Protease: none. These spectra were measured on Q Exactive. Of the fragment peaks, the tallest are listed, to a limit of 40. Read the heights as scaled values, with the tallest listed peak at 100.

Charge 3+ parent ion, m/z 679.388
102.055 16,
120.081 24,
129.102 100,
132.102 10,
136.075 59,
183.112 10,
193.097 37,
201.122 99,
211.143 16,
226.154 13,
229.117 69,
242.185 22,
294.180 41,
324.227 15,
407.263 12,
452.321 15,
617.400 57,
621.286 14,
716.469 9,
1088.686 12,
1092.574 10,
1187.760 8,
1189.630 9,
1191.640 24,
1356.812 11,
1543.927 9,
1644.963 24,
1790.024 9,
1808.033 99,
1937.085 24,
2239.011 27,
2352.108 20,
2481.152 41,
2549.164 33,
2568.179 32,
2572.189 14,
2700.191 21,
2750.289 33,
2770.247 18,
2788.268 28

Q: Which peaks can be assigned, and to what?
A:
ion	m/z
y(2) +KF	294.180
y(3) +L	407.263
y(5) +PL	617.400
y(6) +V	716.469
y(9) +KLM	1088.686
y(10) +V	1187.760
y(13) +EQV	1543.927
y(14) +T	1644.963
y(15) +Y	1808.033
y(16) +E	1937.085
b(2) +VE	229.117
y(15)-H2O	1790.024
a(2)	201.122
PL internal	211.143
KL internal	242.185
PLL internal	324.227
PLLK internal	452.321
immonium E	102.055
immonium F	120.081
immonium Y	136.075

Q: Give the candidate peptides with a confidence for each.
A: VEYTEQVVKLMVPLLKF
Match confidence: 99%

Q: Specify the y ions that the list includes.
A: y2, y3, y5, y6, y9, y10, y13, y14, y15 and y16.

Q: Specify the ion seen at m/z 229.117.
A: The peak at m/z 229.117 is the ion b(2), which here means the first 2 residues (VE), charge 1+.

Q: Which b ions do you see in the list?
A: b2.